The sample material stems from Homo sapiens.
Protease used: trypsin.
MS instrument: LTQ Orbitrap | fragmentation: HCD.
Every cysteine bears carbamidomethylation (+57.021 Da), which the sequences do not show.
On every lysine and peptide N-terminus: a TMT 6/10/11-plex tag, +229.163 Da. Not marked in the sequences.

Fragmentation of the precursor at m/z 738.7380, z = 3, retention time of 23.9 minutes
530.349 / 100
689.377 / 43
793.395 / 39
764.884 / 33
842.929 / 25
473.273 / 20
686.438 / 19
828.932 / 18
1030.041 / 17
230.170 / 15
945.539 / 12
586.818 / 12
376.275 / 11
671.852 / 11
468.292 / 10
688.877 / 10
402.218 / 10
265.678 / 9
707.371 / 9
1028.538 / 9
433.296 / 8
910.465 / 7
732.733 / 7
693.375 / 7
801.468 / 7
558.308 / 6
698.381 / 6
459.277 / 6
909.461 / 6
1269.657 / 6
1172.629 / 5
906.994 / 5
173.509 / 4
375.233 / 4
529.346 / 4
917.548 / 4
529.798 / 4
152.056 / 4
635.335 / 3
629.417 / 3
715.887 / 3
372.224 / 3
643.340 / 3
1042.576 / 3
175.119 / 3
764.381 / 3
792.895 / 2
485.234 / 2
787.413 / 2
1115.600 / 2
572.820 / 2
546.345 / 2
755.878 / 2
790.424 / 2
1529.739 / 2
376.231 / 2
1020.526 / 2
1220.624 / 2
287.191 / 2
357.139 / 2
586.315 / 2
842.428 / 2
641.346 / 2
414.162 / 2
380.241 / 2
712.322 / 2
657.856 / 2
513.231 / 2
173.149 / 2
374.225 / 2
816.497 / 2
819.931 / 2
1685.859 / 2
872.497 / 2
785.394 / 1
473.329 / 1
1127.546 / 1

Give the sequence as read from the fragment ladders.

The precursor m/z of 738.7380 at charge 3+ translates to a neutral mass of 2213.192 Da.

From a start of water plus a proton (19.018), the y ions read from the C-terminal end:
y1 376.275: +357.257 = K(+229.16)
y2 433.296: +57.021 = G
y3 530.349: +97.053 = P
y4 629.417: +99.068 = V
y5 686.438: +57.021 = G
y6 801.468: +115.030 = D
y7 872.497: +71.029 = A
y 1042.576: +170.079 = residues not identified by this step
y 1269.657: +227.081 = residues not identified by this step
MH+ - last y ion: 944.54 = residues not identified by this step

b series read N-terminus first; origin at a proton (1.007):
b1 287.191: +286.184 = G with the terminal +229.16
b2 402.218: +115.027 = D
b4 816.497: +414.279 = maybe G + K(+229.16); order not shown
b5 945.539: +129.042 = E
b 1115.600: +170.061 = residues not identified by this step
b 1172.629: +57.029 = G

Reading, N- to C-terminus: GD[414.279]E[170.061]G[170.079]ADGVPGK (unresolved stretches are given as masses).

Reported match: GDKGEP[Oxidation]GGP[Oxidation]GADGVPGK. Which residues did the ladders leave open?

414.279: K[TMT6plex]G, 414.279 by calculation
170.061: P[Oxidation]G, 170.069 by calculation
170.079: P[Oxidation]G, 170.069 by calculation
Its calculated mass is 2213.190 Da, and the precursor gives 2213.192.

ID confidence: 0.90
Peak labels: y3 (530.349), b13(2+) (793.395), b12(2+) (764.884), b14(2+) (842.929), b5(2+) (473.273), y5 (686.438), intact tag (230.170), b5 (945.539), b8(2+) (586.818), y1 (376.275), b10(2+) (671.852), b2 (402.218), y3(2+) (265.678), b11(2+) (707.371), y2 (433.296), precursor-H2O(3+) (732.733), y6 (801.468), b7(2+) (558.308), y12 (1269.657), b8 (1172.629), y15(2+) (906.994), a5 (917.548), b6(2+) (529.798), y12(2+) (635.335), y4 (629.417), b9(2+) (643.340), y9 (1042.576), b7 (1115.600), b12-H2O(2+) (755.878), b1 (287.191), int GEP[Oxidation]G (357.139), int P[Oxidation]GADG (414.162), b3(2+) (380.241), int P[Oxidation]GADGV (513.231), a2 (374.225), b4 (816.497), y7 (872.497)